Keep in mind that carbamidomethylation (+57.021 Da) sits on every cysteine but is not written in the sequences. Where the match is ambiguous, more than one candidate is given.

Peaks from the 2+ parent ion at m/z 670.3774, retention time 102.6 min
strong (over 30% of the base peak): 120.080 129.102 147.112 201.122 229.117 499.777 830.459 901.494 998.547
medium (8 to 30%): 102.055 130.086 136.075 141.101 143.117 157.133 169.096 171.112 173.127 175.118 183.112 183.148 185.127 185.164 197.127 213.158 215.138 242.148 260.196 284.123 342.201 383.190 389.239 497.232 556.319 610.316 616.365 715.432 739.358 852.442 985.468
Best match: LDLPADVNIEIK (99%)
Molecular formula: C60H102N14O20
Monoisotopic mass: 1338.7395 Da
Precursor error: +0.6 ppm
Share of listed intensity explained: 69%
Bond coverage: 9 of 11
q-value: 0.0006
Observed mass: 1338.740 Da
Ions assigned:
y1+	147.112
y2+	260.196
y3+	389.239
y5+	616.365
y6+	715.432
y7+	830.459
y8+	901.494
y9+	998.547
y9++	499.777
y10++	556.319
b2+	229.117
b3+	342.201
y1-H2O+	129.102
y1-NH3+	130.086
a2+	201.122
int PA-CO	141.101
int PA	169.096
int PAD	284.123
int PADV	383.190
int PADVN	497.232
int PADVNI	610.316
Imm-E	102.055

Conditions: Proteolysis: trypsin. Fragmentation: HCD; instrument: Q Exactive Plus.